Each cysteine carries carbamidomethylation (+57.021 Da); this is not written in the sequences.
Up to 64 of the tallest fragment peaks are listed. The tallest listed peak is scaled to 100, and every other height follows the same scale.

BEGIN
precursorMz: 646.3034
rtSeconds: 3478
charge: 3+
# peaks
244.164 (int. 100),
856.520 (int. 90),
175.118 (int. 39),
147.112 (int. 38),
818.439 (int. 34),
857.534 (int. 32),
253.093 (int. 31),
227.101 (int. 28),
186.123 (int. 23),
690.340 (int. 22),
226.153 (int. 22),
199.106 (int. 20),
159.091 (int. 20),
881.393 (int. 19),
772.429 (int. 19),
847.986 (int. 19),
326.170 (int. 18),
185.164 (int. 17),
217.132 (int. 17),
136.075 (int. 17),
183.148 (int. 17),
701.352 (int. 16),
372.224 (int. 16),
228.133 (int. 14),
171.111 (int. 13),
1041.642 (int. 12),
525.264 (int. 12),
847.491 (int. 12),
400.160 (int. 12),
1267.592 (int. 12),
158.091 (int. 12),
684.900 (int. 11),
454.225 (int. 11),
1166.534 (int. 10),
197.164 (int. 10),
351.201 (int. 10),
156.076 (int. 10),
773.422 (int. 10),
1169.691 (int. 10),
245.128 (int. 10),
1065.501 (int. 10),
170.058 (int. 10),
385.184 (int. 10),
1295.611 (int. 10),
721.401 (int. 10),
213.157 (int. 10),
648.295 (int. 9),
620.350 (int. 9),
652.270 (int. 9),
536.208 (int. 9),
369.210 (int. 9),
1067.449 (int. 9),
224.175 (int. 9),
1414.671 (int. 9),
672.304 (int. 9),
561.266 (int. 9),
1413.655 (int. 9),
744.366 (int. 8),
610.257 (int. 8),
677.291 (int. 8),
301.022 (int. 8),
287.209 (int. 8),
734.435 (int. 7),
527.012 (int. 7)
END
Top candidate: [Gln->pyro-Glu]-QFVHDRDWVQFHDPK
Estimated confidence: 0.90
Calculated monoisotopic mass: 1935.9016 Da; Error: -6.8 ppm; Bonds covered: 6 of 14; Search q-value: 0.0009; Protein match: MazG nucleotide pyrophosphohydrolase (NITMOv2_3338, A0A0K2GFK4); Position in protein: 13-27; Organism: Nitrospira moscoviensis; Observed mass: 1935.888 Da; Stretches of unproven order: Q1-D5, R6-D7, Q10-D13
Peak annotations:
147.112 y1
159.091 Imm-W
226.153 y2-H2O
244.164 y2
610.257 b5
881.393 b7
1067.449 b8
1166.534 b9

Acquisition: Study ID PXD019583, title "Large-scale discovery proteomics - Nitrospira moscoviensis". Material from Nitrospira moscoviensis was analysed. Conditions of this sample: run type: fraction series; strain: M-1; genome: NZ_CP011801.1; material: cells; medium: NOB mineral salts medium with nitrite; setting: membrane bioreactor, steady state; extract: soluble protein fraction, high pH reversed-phase fractionated; fraction: high pH fraction 6. Digestion of the proteins employed trypsin. Instrument | Q Exactive.